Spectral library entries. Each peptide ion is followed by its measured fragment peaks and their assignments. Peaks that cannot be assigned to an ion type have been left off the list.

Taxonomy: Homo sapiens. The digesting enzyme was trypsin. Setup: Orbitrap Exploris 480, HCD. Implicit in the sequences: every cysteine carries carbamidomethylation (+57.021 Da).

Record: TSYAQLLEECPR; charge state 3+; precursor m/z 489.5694
ion 133.043: 842 "C(cam) immonium" | ion 136.075: 3059 "Y immonium" | ion 161.092: 1328 "a2" | ion 175.118: 1632 "y1" |
ion 189.086: 811 "b2" | ion 255.143: 2722 "y2-NH3" | ion 272.170: 2094 "y2" | ion 334.138: 1461 "b3-H2O" |
ion 352.150: 1093 "b3" | ion 363.166: 1140 "internal-YAQ" | ion 423.184: 1614 "b4" | ion 432.199: 2076 "y3" |
ion 551.240: 819 "b5" | ion 561.241: 4099 "y4" | ion 646.320: 442 "b6-H2O" | ion 664.326: 687 "b6" |
ion 672.277: 1575 "y5-H2O" | ion 690.285: 10000 "y5" | ion 803.369: 3049 "y6"
Conf.: 99%